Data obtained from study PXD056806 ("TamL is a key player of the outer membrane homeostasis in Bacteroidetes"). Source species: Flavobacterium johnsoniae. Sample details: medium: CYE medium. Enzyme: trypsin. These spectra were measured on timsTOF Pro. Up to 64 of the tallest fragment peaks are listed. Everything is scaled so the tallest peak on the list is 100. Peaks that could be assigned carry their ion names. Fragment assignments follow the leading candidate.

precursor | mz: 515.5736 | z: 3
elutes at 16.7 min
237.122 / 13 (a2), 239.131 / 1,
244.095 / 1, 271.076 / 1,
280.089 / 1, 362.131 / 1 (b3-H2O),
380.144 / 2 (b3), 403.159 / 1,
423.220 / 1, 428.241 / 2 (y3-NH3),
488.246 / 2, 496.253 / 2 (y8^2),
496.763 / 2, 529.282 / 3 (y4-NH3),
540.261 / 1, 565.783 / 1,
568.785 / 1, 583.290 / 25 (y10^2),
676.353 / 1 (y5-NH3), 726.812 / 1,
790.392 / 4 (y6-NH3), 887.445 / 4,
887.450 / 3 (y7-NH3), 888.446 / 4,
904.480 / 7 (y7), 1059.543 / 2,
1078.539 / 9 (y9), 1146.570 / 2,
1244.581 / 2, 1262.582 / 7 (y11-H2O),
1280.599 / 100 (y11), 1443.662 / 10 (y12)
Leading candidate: TYDSSSPNFTNRR, 99%
Modified residues: none; Elemental formula: C64H97N21O24; Monoisotopic mass: 1543.7015 Da; Error: -1.7 ppm; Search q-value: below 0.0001; Source protein: Vitellogenin II (SAMN05444388_102518, A0A1M5JG88); Protein positions: 255-267; Organism: Flavobacterium johnsoniae; Precursor neutral mass: 1543.699 Da; Order not fixed by the main ion series: P7-R13